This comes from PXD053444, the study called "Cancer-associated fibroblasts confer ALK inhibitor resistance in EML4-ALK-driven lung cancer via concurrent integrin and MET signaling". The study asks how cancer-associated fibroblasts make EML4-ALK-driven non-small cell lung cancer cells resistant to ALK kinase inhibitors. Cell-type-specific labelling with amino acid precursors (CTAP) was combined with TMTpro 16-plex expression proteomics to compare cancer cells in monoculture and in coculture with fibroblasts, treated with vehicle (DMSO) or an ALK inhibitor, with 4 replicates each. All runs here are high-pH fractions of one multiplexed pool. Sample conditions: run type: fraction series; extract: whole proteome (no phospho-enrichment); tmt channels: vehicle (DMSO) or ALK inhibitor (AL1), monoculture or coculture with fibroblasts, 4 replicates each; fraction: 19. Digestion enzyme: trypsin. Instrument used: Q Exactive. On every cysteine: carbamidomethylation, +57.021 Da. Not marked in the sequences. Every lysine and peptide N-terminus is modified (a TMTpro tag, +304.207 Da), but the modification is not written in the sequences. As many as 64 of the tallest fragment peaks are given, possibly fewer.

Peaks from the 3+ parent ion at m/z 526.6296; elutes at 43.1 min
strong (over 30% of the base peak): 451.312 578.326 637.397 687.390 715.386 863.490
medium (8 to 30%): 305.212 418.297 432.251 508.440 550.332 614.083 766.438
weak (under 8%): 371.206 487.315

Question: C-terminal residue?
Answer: That is lysine (K).

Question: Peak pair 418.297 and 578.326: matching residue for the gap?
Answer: That is a gap of 160.029, so it matches cysteine (C) with carbamidomethylation (residue mass 160.031).

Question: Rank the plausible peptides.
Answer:
1. LCHPEWK | high, 99%

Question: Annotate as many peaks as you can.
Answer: 637.397 = y2 | 766.438 = y3 | 863.490 = y4 | 432.251 = y4 2+ | 418.297 = b1 | 578.326 = b2 | 715.386 = b3 | 550.332 = a2 | 687.390 = a3 | 305.212 = tag ion

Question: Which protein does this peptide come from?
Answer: Collagen alpha-1(II) chain (COL2A1, P02458), residues 1288 to 1294.

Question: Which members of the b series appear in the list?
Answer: b1, b2 and b3.

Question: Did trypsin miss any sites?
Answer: None.